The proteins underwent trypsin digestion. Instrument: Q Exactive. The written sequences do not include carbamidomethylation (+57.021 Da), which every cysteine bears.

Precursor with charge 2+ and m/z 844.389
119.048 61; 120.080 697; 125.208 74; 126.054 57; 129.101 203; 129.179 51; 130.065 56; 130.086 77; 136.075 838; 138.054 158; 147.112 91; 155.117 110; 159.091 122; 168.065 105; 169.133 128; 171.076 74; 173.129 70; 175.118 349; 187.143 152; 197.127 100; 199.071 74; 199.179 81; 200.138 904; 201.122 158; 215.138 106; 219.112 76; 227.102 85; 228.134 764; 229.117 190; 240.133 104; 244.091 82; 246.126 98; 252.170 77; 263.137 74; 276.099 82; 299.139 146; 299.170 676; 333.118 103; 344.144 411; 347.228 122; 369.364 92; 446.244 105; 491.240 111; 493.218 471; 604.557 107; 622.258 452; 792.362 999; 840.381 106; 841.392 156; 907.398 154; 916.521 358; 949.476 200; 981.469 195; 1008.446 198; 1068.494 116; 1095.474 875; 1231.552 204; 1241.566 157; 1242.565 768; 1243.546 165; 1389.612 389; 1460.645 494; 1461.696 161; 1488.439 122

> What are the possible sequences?
1. NLAFFSTN(+0.98)AVEGTCR	0.99

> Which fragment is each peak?
Imm-F at 120.080; y1 at 175.118; a2 at 200.138; VE-28 internal at 201.122; AF internal at 219.112; b2 at 228.134; VE internal at 229.117; b3 at 299.170; b4 at 446.244; y4 at 493.218; y5 at 622.258; y7 at 792.362; y8 at 907.398; y9 at 1008.446; y10 at 1095.474; y11 at 1242.565; y12 at 1389.612; y13 at 1460.645